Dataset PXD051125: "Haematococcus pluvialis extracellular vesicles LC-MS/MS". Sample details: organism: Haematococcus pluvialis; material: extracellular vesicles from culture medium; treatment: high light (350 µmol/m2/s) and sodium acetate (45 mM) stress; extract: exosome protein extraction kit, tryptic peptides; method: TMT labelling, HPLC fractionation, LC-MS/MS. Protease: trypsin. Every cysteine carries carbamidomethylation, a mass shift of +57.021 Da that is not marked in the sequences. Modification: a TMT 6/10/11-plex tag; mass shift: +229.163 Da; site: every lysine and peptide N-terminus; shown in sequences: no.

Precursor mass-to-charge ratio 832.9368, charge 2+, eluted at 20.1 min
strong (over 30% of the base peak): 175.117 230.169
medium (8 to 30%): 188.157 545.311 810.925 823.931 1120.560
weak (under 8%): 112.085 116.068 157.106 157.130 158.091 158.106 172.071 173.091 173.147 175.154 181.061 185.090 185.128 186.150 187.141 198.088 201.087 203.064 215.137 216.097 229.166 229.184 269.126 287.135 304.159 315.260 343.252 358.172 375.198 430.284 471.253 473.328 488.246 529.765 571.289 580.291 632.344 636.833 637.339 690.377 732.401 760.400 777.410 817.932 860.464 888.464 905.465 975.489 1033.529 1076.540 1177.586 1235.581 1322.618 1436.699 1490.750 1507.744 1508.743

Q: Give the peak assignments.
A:
175.12 → y1
304.16 → y2
375.20 → y3
690.38 → y6
777.41 → y7
905.47 → y8
1033.53 → y9
1120.56 → y10
1235.58 → y11
1322.62 → y12
343.25 → b1
430.28 → b2
545.31 → b3
632.34 → b4
760.40 → b5
888.46 → b6
975.49 → b7
1076.54 → b8
1177.59 → b9
1490.75 → b12
157.11 → y1-H2O
158.09 → y1-NH3
287.14 → y2-NH3
358.17 → y3-NH3
471.25 → y4-NH3
315.26 → a1
732.40 → a5
860.46 → a6
823.93 → parent-H2O(2+)
173.09 → int AE-CO
185.13 → int LA
198.09 → int SQ-H2O
201.09 → int AE
203.06 → int SD
215.14 → int TL
216.10 → int SQ
112.09 → imm(R-NH3)
230.17 → cleaved tag

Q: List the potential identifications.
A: LSDSQQSTTLAER
Match confidence: almost certain

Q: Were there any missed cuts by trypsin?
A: Count: 0.

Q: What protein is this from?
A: PBP_domain domain-containing protein (HaLaN_06440, A0A699YL73, Haematococcus lacustris), residues 323 to 335.

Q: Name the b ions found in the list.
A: b1, b2, b3, b4, b5, b6, b7, b8, b9 and b12.

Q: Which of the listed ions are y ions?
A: y1, y2, y3, y6, y7, y8, y9, y10, y11 and y12.